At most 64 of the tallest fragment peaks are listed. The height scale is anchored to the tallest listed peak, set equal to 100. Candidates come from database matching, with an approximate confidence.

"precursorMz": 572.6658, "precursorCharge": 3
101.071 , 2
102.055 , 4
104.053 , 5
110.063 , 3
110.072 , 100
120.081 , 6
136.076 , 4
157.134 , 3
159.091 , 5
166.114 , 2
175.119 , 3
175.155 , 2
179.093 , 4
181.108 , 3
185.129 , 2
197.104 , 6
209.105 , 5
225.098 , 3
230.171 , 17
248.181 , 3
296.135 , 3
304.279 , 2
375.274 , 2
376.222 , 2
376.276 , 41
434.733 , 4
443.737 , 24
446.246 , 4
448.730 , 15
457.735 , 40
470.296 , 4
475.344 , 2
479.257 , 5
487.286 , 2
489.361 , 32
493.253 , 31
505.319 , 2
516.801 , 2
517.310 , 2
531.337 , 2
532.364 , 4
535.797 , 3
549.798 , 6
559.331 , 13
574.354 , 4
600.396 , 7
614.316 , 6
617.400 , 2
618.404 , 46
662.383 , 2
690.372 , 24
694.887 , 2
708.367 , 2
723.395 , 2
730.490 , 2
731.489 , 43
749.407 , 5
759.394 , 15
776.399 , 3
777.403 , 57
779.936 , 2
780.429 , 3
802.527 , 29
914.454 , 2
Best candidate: [+229.1629]-ESLMSHAIELK[+229.1629]
Assignment confidence: near certain, 99%
PTMs: a TMT 6/10/11-plex tag on the N-terminus and a TMT 6/10/11-plex tag on K11
Calculated mass: 1714.9693 Da
Precursor mass error: +3.6 ppm
Share of listed intensity explained: 83%
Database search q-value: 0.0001
Taxon: Rattus norvegicus
Peak labels: 110.072 -> H immonium; 777.403 -> b5; 618.404 -> y3; 731.489 -> y4; 376.276 -> y1; 457.735 -> b6^2; 489.361 -> y2; 493.253 -> b7^2; 802.527 -> y5; 690.372 -> b4; 230.171 -> whole tag; 448.730 -> b6-18^2; 759.394 -> b5-18; 559.331 -> b3; 600.396 -> y3-18; 549.798 -> b8^2; 197.104 -> int(SH-28); 614.316 -> b9^2; 209.105 -> int(HA); 749.407 -> a5; 104.053 -> M immonium; 470.296 -> y6^2; 446.246 -> b2; 102.055 -> E immonium; 225.098 -> int(SH); 157.134 -> int(AI-28); 181.108 -> int(HA-28); 296.135 -> int(SHA); 531.337 -> a3; 185.129 -> int(AI)

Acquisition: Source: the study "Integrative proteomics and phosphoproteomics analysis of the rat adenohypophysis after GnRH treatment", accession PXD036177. Species: Rattus norvegicus. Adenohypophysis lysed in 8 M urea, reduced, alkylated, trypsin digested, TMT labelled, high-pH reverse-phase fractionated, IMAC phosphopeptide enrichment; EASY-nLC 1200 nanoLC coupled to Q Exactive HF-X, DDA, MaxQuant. Sample conditions: material: adenohypophysis; multiplexed conditions: negative control and GnRH (gonadorelin) treated. Protease: trypsin. The fragments were produced by HCD.